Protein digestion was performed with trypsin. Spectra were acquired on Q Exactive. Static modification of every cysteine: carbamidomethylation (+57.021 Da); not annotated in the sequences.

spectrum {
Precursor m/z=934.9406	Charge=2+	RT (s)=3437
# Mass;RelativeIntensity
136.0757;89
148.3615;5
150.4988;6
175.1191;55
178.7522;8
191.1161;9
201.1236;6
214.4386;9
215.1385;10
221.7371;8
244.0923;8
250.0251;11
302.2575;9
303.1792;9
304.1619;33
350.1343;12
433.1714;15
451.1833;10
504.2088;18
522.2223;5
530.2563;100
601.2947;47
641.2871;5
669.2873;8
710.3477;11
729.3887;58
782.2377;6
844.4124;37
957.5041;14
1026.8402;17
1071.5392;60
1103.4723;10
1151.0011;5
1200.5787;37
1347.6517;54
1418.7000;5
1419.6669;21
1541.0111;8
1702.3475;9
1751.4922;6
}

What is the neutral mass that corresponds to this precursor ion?
First m/z − 1.00728, then × 2: 1867.867 Da.

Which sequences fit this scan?
ADYTAFENIDKAPEER (confidence 0.99)

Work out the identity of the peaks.
530.2563 y4, 136.0757 Y immonium, 1071.5392 y9, 729.3887 y6, 175.1191 y1, 1347.6517 y11, 601.2947 y5, 844.4124 y7, 1200.5787 y10, 304.1619 y2, 504.2088 b5-H2O, 433.1714 b4-H2O, 957.5041 y8, 350.1343 b3, 451.1833 b4, 244.0923 int. EN, 669.2873 b6, 1418.7000 y12, 522.2223 b5